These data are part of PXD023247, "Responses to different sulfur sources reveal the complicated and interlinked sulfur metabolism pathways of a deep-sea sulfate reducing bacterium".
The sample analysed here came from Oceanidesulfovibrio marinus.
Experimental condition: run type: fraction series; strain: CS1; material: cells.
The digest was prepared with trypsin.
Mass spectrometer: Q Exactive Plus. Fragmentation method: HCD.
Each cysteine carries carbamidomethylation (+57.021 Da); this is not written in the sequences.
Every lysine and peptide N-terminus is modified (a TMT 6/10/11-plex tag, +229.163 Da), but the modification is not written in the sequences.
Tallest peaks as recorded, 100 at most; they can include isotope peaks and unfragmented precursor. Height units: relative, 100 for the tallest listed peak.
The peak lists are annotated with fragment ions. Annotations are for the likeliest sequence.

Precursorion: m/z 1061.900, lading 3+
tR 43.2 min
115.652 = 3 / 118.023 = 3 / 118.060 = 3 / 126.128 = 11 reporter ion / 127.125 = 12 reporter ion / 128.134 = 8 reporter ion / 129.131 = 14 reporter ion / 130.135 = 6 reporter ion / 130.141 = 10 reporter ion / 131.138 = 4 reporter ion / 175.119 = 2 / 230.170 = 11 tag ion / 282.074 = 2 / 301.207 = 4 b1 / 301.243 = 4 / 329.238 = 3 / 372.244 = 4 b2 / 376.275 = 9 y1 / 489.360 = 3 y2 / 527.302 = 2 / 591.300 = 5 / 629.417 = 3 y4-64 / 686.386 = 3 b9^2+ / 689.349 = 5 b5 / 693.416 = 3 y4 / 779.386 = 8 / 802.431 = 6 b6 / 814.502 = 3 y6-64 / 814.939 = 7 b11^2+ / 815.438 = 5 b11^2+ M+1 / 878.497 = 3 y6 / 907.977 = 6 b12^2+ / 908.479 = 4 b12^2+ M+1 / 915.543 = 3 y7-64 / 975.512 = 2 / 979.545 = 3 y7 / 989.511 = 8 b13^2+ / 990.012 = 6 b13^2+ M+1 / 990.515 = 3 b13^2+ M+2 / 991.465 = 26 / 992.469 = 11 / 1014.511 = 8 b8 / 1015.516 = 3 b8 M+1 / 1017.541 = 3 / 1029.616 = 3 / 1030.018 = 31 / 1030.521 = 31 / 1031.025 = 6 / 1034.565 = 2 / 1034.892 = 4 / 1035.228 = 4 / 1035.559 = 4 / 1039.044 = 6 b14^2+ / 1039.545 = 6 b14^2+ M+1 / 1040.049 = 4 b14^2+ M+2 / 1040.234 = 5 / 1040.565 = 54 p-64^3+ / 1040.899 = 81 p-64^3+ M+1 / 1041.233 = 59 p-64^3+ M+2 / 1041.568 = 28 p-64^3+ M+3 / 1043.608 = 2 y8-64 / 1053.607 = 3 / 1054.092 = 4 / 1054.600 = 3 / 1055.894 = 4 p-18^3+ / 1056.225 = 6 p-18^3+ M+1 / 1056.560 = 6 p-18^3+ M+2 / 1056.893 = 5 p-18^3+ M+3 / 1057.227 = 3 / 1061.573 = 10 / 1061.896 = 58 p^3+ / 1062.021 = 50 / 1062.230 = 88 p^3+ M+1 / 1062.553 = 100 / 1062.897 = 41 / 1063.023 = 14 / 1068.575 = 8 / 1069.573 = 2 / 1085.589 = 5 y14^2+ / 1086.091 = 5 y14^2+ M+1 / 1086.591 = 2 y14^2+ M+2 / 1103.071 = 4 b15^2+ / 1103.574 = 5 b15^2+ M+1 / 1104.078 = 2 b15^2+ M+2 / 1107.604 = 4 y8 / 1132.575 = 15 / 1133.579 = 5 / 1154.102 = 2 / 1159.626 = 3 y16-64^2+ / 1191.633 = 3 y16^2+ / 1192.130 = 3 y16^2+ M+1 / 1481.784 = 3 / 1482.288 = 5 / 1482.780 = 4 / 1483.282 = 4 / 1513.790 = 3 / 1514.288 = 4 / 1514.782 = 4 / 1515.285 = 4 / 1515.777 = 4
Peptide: AAGMELPDKQEWYVQTGQGM[Oxidation]LK
Confidence: almost certain, 99%
Elemental formula: C133[13C]12H230N31[15N]3O41S2 | Intensity explained: 57% | Backbone bonds with an ion: 15 of 21 | Source protein: Tungsten ABC transporter substrate-binding protein (DQK91_04890, A0A6P1ZKL6) | Location: 157-178 | Species: Oceanidesulfovibrio marinus | Precursor neutral mass: 3182.678 Da | Order taken from the database: G3-E5, P7-D8, Q10-E11, G17-Q18, G19-M20
Apparently also in the isolation window: VM[Oxidation]DIEIADPDLCPAYR, charge 2, m/z 1062.03; its peaks: 175.119 y1, 591.300 b3, 779.386 y6, 991.465 y8, 1017.541 b7, 1132.575 b8